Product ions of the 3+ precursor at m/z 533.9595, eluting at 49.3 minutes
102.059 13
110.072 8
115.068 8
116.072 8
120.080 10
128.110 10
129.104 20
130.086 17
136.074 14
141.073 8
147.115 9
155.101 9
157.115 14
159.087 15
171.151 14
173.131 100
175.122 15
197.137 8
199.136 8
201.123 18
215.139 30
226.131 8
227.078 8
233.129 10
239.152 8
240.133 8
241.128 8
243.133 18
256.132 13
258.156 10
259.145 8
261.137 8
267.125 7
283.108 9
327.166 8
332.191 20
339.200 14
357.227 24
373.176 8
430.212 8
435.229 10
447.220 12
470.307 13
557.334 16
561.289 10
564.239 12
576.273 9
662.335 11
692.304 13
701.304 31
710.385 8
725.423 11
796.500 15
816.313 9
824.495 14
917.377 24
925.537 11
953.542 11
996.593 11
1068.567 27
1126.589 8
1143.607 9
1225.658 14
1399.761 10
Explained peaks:
* 129.104 = y1-H2O
* 130.086 = y1-NH3
* 147.115 = y1
* 173.131 = a2
* 201.123 = b2
* 332.191 = y3
* 357.227 = internal TVR
* 447.220 = y4
* 470.307 = internal ITVR
* 557.334 = b5
* 576.273 = y5
* 925.537 = b9
* 1399.761 = y13
Peptide call: SITVRIPTGVEDGQK (99%)
Calculated monoisotopic mass: 1598.8628 Da
Error: -3.8 ppm
Protein match: Chaperone protein DnaJ 2 (dnaJ2, Q8NLY8)
Location: 244-258
Taxon: Corynebacterium glutamicum
Precursor neutral mass: 1598.857 Da
Order taken from the database: S1-I2, T3-R5, I6-G9, G13-Q14

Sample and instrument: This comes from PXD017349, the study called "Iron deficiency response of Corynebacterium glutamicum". The material is from Corynebacterium glutamicum ATCC 13032. Proteolysis: trypsin. Spectra from TripleTOF 6600.